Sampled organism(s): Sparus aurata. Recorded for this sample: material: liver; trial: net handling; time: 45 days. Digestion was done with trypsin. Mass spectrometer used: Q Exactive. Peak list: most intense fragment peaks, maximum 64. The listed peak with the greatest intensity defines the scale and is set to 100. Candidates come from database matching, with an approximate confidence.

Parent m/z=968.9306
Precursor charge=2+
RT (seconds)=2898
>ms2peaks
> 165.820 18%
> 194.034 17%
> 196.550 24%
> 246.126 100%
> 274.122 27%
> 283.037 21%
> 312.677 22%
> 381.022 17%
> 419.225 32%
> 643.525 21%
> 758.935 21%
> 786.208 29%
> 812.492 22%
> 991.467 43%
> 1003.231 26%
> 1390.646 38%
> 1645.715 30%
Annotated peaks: 246.126 a2 | 274.122 b2 | 419.225 y5 | 991.467 y10 | 1390.646 y14 | 1645.715 y17-18
Match: C[+57.0215]IEGSGDQVDTNELSGGAK
Match probability: 60%
Runners-up: -
Precursor neutral mass: 1935.847 Da